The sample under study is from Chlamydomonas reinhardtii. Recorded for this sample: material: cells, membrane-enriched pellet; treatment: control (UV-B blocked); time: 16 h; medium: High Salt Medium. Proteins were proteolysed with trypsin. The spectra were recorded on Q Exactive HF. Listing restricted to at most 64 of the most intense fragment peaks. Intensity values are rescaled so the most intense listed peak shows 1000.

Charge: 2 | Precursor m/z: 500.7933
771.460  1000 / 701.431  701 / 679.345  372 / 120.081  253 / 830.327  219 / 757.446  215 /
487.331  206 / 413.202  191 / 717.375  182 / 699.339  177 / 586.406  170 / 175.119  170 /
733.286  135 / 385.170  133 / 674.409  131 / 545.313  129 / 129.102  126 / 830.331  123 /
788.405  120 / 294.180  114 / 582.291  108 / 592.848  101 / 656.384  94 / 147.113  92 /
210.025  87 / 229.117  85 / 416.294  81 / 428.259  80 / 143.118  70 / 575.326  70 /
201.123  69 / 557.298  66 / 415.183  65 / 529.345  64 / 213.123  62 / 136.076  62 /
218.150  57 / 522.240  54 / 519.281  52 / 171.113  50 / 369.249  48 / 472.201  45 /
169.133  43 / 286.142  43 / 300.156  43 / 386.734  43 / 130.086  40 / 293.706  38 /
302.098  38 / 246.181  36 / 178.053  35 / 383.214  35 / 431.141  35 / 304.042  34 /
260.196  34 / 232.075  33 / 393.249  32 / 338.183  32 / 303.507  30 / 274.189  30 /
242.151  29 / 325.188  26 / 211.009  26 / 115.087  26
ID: (fo)-SLADVALKR
Conf.: 85%
Alternatives: anything else [15%]
Formula: C43H77N13O14 | Monoisotopic mass: 999.5713 Da | Backbone bonds with an ion: 6 of 8 | Order not fixed by the main ion series: S1-L2, L7-K8
Fragment assignments: 175.12 is y_1, 201.12 is a_2, 229.12 is b_2, 286.14 is int(ADV), 293.71 is y_5++, 300.16 is b_3, 386.73 is y_7++, 415.18 is b_4, 416.29 is y_3, 487.33 is y_4, 586.41 is y_5, 701.43 is y_6